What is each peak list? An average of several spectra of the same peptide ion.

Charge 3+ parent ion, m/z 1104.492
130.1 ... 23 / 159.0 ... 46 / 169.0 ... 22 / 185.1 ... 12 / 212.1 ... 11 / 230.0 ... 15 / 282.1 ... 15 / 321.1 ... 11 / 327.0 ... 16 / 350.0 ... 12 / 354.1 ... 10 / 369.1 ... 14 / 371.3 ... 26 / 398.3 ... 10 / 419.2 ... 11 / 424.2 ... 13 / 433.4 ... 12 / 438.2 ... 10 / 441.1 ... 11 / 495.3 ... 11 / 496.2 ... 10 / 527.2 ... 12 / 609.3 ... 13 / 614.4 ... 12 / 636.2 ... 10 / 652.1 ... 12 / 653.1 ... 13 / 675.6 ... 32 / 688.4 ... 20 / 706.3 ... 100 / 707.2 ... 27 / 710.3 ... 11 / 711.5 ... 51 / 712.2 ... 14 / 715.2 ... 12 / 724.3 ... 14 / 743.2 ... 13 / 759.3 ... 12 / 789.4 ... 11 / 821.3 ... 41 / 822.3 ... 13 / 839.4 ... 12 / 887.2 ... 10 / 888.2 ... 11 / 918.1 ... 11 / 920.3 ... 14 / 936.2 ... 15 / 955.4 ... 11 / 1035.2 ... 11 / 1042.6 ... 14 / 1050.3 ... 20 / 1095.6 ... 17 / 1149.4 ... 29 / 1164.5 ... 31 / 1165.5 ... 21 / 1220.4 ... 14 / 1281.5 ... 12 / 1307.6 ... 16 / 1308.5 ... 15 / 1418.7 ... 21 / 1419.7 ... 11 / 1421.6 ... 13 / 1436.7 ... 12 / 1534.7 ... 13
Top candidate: NPNDPDAYYNWALVLQ[Deamidated]ESADNVDPNSSSSK
Confidence: 0.85
Other contenders: NPNDPDAYYN[Deamidated]WALVLQESADNVDPNSSSSK (confidence 0.10)
Mods: deamidation on Q16
Molecular formula: C142H207N37O55
Calculated mass: 3310.4538 Da
Explained intensity: 52%
Stretches of unproven order: N1-P2, N3-D4, P5-D6, V14-E17, D20-N21, N25-S27, S28-K30
Assignments, taking the likeliest candidate: 321.1 -> y(3), 609.3 -> y(6), 706.3 -> y(7), 821.3 -> y(8), 920.3 -> y(9), 1149.4 -> y(11), 1220.4 -> y(12), 1307.6 -> y(13), 212.1 -> b(2), 441.1 -> b(4), 653.1 -> b(6), 724.3 -> b(7), 887.2 -> b(8), 1050.3 -> b(9), 1164.5 -> b(10), 675.6 -> b(11)(2+), 1421.6 -> b(12), 711.5 -> b(12)(2+), 1534.7 -> b(13), 688.4 -> y(7)-H2O, 636.2 -> b(6)-NH3, 159.0 -> imm W, 822.3 -> y(8) M+1, 1165.5 -> b(10) M+1, 1308.5 -> y(13) M+1

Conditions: The sample derives from Zea mays. The spectra were recorded with HCD fragmentation. Fragment tolerance: 0.5 m/z.